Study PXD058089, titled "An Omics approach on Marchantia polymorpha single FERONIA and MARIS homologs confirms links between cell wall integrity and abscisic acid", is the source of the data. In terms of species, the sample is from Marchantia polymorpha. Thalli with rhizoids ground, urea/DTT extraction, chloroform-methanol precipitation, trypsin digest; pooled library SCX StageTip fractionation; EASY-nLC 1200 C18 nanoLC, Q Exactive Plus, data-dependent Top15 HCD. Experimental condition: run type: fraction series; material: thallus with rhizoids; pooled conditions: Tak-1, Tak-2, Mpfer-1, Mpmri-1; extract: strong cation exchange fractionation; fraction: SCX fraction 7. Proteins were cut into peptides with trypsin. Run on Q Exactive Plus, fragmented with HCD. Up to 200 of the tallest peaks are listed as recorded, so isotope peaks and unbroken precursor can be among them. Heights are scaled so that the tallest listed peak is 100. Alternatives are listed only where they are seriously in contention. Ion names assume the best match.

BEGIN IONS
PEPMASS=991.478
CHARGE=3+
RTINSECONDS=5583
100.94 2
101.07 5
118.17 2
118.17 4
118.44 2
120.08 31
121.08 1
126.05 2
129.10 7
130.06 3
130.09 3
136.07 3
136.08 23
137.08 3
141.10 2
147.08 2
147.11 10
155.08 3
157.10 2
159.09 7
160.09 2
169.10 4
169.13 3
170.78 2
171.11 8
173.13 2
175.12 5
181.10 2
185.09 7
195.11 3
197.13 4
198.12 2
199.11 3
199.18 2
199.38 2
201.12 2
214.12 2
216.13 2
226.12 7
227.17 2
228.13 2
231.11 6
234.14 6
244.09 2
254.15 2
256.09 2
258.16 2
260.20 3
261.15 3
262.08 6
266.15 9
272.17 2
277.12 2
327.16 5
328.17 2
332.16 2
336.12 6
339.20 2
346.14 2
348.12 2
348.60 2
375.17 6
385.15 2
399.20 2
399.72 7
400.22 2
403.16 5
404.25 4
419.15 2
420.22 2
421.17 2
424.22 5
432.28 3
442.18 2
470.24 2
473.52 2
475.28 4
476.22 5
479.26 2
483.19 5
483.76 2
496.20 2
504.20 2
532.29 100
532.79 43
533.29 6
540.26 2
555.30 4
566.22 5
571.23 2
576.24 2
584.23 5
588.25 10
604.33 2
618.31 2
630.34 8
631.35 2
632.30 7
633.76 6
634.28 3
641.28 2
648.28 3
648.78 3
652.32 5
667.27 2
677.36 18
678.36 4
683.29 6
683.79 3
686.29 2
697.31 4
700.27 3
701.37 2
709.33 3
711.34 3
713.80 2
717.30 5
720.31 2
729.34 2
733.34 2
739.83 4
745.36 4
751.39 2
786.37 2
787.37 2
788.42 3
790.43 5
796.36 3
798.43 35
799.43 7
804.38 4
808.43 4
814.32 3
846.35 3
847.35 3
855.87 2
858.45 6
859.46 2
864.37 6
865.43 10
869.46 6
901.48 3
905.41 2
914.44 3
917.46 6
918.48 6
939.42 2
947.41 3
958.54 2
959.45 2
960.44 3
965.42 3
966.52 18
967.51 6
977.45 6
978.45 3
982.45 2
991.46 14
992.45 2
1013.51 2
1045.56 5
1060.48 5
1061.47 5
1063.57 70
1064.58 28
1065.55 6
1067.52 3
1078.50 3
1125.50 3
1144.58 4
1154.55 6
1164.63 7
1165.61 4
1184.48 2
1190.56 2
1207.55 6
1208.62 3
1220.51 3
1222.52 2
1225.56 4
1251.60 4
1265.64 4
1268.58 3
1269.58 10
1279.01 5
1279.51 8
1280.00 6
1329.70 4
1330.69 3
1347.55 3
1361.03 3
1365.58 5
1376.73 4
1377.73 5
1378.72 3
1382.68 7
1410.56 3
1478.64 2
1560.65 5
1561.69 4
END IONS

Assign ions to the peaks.
147.11  y1 +K
260.20  y2 +I
432.28  y4 +TA
701.37  y7 +GPD
798.43  y8 +P
399.72  y8^2+
869.46  y9 +A
966.52  y10 +P
483.76  y10^2+
1063.57  y11 +P
532.29  y11^2+
1164.63  y12 +T
171.11  b2 +IG
588.25  b6
717.30  b7 +E
864.37  b8 +F
977.45  b9 +L
1078.50  b10 +T
1225.56  b11 +F
129.10  y1-H2O
130.09  y1-NH3
1045.56  y11-H2O
327.16  b4-H2O
442.18  b5-NH3
571.23  b6-NH3
700.27  b7-NH3
846.35  b8-H2O
959.45  b9-H2O
1060.48  b10-H2O
1061.47  b10-NH3
1207.55  b11-H2O
991.46  p^3+
141.10  int. PA-CO
155.08  int. PG
169.10  int. PA
181.10  int. TP-H2O
195.11  int. PP
199.11  int. TP
226.12  int. APG
244.09  int. NE
266.15  int. PPA
277.12  int. EF
336.12  int. YGD
421.17  int. GDFT
483.19  int. FYGD
120.08  immonium F
136.08  immonium Y
121.08  immonium F iso1
137.08  immonium Y iso1
328.17  b4-H2O iso1
400.22  y8^2+ iso1
532.79  y11^2+ iso1
533.29  y11^2+ iso2
847.35  b8-H2O iso1
978.45  b9 iso1
1064.58  y11 iso1

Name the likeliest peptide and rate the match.
IGSSNEEFLTFYGDFTTPPAPGPDTAIK (very strong)

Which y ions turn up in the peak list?
y1, y2, y4, y7, y8, y9, y10, y11 and y12.

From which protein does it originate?
Purple acid phosphatase (Mp_7g10880, A0AAF6BY89), residues 142 to 169; number of other genes with the same peptide: 1.

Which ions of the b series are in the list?
b2, b6, b7, b8, b9, b10 and b11.